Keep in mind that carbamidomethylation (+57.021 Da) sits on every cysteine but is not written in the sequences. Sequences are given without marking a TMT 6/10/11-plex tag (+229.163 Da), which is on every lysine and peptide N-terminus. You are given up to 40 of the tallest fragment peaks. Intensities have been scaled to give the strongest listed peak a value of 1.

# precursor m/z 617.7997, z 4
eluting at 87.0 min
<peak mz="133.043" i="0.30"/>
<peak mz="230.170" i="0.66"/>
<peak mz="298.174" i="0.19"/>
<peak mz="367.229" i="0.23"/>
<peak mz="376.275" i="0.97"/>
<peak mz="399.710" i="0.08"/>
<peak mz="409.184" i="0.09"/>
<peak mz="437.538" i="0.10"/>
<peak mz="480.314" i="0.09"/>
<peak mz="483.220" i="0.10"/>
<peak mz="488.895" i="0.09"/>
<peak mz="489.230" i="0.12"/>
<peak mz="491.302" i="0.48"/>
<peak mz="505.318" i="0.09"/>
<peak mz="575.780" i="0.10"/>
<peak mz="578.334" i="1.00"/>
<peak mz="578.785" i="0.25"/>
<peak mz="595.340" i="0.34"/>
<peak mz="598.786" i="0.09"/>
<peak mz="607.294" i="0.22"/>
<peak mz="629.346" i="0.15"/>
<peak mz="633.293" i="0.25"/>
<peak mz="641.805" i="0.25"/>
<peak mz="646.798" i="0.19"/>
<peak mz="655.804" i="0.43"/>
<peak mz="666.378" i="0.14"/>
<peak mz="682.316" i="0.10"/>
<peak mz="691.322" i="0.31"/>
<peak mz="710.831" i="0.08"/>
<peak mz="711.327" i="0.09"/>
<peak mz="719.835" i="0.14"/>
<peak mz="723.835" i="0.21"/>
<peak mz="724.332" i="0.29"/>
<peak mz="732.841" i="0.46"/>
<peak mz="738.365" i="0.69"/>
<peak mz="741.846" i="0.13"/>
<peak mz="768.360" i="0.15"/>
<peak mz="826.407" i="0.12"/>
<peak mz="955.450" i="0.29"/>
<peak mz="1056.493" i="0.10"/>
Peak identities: y1 = 376.275 | y2 = 491.302 | y3 = 578.334 | y4 = 738.365 | b1 = 367.229 | b2 = 480.314 | b3 = 595.340 | b3^2+ = 298.174 | b4 = 666.378 | b5 = 826.407 | b6 = 955.450 | b7 = 1056.493 | imm. C(cam) = 133.043 | cleaved tag = 230.170
Putative peptide: HLDACETM[+15.9949]GNATAICSDK [highly likely]
Modified residues: oxidation on M8; Formula: C94[13C]8H168N26[15N]2O36S3; Mass error: +6.1 ppm; Backbone bonds with an ion: 11 of 17; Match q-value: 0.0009; Stretches of unproven order: M8-I14

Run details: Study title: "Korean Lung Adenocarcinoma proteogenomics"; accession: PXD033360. Taxon: Homo sapiens. Experimental condition: material: lung tissue; clinical group: never-smoker lung adenocarcinoma without EGFR or ALK alteration; extract: tryptic peptides, high-pH reversed-phase fraction, global proteome; fraction: 5. The peptides result from digestion with trypsin. Instrument used: Q Exactive. Fragmentation used: HCD.